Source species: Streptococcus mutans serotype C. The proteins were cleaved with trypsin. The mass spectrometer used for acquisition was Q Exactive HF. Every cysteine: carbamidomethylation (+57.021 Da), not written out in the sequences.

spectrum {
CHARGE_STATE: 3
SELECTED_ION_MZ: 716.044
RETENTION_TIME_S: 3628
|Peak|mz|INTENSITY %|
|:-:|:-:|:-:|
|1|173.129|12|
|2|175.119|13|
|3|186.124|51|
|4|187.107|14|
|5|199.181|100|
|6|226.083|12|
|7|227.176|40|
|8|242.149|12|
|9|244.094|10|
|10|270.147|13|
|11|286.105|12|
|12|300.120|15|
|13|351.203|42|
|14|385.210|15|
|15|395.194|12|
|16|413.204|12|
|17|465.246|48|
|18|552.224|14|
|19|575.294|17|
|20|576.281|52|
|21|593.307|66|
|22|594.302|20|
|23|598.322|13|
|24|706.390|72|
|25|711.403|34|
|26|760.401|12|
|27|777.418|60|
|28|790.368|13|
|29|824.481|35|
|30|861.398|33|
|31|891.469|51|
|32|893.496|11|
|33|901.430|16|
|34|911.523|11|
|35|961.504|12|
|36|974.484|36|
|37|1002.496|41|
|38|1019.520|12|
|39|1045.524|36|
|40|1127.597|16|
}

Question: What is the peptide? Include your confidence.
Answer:
1. ILGKPDSISTDQNAIQNGFK (99%)

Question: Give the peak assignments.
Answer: y3 351.203 | y4 465.246 | y5 593.307 | y6 706.390 | y7 777.418 | y8 891.469 | y9 1019.520 | b2 227.176 | b7 711.403 | b8 824.481 | b9 911.523 | b11 1127.597 | y5-NH3 576.281 | y7-NH3 760.401 | y9-NH3 1002.496 | b9-H2O 893.496 | a2 199.181 | internal GK 186.124 | internal IQ 242.149 | internal DQ 244.094 | internal PDS 300.120 | internal PDSI 413.204

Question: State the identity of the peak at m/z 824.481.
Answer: m/z 824.481 is assigned as b8, that is, the first 8 residues (ILGKPDSI), charge 1+.

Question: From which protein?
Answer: DUF4947 domain-containing protein (IGS65_007105, A0AAX1K200), residues 122 to 141.

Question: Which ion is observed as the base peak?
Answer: Peak m/z 199.181 -> a2: the first 2 residues (IL), charge 1+, minus CO.

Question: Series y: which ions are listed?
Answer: y3, y4, y5, y6, y7, y8 and y9.